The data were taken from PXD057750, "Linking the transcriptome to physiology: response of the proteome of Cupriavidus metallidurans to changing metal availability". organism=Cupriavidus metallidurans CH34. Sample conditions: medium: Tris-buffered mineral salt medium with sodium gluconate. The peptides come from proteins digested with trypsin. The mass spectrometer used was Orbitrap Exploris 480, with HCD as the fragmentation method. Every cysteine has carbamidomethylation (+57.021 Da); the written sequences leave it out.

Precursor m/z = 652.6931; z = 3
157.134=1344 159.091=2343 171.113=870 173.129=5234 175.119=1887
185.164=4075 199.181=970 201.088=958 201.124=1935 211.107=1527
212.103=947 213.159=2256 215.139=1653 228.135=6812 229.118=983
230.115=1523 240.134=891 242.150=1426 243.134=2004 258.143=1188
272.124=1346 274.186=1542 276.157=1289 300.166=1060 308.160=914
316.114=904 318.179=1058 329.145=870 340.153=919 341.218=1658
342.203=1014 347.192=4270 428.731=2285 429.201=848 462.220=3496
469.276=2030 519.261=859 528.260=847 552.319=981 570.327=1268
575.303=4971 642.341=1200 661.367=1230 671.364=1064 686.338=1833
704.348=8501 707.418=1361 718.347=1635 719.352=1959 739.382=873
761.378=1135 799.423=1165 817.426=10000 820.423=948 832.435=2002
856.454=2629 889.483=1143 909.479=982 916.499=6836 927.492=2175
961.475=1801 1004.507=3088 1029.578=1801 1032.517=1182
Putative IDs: {"VQLQTTQGAIVIELDAEK": 0.99}
Mods: none | Molecular formula: C85H146N22O30 | Precursor error: -0.0 ppm | Matched intensity: 66% | Precursor neutral mass: 1955.057 Da | Residues the ladder does not order: V1-Q2, E17-K18
Fragment assignments:
y2 276.157
y3 347.192
y4 462.220
y5 575.303
y6 704.348
y7 817.426
y8 916.499
y9 1029.578
b2 228.135
b3 341.218
b4 469.276
b5 570.327
b6 671.364
b7 799.423
b8 856.454
b9 927.492
y2-H2O 258.143
y6-H2O 686.338
b2-NH3 211.107
b5-H2O 552.319
b9-H2O 909.479
int. IV-CO 185.164
int. AE 201.088
int. LD-CO 201.124
int. QT-H2O 212.103
int. IV 213.159
int. IE-CO 215.139
int. LD 229.118
int. QT 230.115
int. QL 242.150
int. IE 243.134
int. DAE 316.114
int. VIE 342.203
int. ELDA 429.201